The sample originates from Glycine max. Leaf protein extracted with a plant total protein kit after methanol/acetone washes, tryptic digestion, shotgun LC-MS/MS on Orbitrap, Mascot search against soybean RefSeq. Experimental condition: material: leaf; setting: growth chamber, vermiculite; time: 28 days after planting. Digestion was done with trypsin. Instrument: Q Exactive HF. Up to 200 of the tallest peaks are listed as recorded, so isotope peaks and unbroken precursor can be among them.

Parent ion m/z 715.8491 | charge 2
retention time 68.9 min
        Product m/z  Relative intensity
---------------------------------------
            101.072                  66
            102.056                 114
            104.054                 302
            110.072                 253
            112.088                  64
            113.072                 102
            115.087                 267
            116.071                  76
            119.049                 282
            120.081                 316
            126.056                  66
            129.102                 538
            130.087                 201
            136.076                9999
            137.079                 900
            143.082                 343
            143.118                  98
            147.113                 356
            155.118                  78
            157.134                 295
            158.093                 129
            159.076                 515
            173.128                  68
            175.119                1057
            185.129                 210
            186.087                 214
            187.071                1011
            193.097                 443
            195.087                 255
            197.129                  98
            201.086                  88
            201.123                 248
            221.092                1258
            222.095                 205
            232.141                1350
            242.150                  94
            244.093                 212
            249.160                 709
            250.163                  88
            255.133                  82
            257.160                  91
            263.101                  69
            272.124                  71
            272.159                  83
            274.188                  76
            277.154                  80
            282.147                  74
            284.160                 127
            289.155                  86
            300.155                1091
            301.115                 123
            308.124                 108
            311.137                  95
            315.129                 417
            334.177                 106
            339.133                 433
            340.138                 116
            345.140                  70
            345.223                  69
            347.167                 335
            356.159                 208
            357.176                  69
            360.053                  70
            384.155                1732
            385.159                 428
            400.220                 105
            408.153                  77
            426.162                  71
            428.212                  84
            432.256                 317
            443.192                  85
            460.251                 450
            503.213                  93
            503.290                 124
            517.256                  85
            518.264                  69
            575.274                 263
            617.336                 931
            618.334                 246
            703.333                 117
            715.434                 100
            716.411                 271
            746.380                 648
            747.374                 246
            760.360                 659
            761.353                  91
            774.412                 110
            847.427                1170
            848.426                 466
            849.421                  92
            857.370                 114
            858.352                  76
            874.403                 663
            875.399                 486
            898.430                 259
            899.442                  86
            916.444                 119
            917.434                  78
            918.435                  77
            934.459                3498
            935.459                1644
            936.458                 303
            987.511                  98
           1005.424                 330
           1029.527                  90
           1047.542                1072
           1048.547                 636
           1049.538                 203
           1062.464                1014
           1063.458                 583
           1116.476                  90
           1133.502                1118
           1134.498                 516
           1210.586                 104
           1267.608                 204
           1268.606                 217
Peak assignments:
102.056 imm(E)
112.088 imm(R-NH3)
136.076 imm(Y)
137.079 imm(Y) M+1
158.093 y1-NH3
159.076 int(AS)
173.128 int(LS-CO)
175.119 y1
186.087 int(NA)
193.097 a2
201.123 int(LS)
221.092 b2
222.095 b2 M+1
244.093 int(EN)
249.160 int(YL-CO)
250.163 int(YL-CO) M+1
257.160 y2-NH3
274.188 y2
277.154 int(YL)
315.129 int(ENA)
334.177 int(GYL)
345.140 int(TEN)
345.223 y3
356.159 a3
384.155 b3
385.159 b3 M+1
432.256 y4
503.290 y5
617.336 y6
618.334 y6 M+1
746.380 y7
847.427 y8
848.426 y8 M+1
916.444 y9-H2O
917.434 y9-NH3
918.435 y9-NH3 M+1
934.459 y9
935.459 y9 M+1
936.458 y9 M+2
1029.527 y10-H2O
1047.542 y10
1048.547 y10 M+1
ID: YGYLSTENASAVR (confidence 0.99)
Molecular formula: C62H95N17O22
Calculated mass: 1429.6838 Da
Precursor error: -0.1 ppm
Share of listed intensity explained: 62%
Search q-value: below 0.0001
Residues whose order the peaks leave open: Y1-G2